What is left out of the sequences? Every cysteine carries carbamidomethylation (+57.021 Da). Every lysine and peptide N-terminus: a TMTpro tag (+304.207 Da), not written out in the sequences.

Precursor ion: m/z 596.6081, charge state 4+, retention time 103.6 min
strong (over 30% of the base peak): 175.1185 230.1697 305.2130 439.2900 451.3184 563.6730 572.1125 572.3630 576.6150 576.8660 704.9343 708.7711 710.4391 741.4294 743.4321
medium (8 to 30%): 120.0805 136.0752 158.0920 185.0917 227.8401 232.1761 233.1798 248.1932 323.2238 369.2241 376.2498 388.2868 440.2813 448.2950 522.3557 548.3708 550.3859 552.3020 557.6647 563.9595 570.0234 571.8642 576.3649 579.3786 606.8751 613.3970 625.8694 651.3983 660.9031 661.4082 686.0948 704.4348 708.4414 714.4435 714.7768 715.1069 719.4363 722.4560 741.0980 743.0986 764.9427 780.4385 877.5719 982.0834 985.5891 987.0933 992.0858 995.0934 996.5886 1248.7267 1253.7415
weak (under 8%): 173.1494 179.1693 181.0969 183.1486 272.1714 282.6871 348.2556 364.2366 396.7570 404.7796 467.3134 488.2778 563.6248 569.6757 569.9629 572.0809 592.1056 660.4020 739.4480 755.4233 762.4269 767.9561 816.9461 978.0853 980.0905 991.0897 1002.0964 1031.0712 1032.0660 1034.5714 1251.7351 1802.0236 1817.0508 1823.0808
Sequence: AKS(ph)PVKEEAK [99%]
PTMs: phosphorylation on S3
Formula: C79[13C]28H184N17[15N]8O31P
Theoretical neutral mass: 2382.4030 Da
Error: +0.1 ppm
Matched intensity: 28%
Cleavages seen: 8 of 9
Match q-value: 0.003
Labelled peaks:
305.2130,cleaved tag
348.2556,a1
376.2498,b1
404.7796,b2++
439.2900,b3-H3PO4++
451.3184,y1
488.2778,b3++
522.3557,y2
572.1125,p-H3PO4++++
572.3630,p-H3PO4++++ M+1
592.1056,p-H2O++++
606.8751,y5++
651.3983,y3
704.9343,y7++
739.4480,y8-H3PO4++
762.4269,y4-H2O
780.4385,y4
877.5719,b3-H3PO4

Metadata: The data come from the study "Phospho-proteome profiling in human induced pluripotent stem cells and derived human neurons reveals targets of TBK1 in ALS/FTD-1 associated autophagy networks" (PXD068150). Derived from Homo sapiens. The sample: method: TMTpro 18-plex, Orbitrap HCD MS2. Protein digestion was performed with trypsin. Acquired with HCD fragmentation.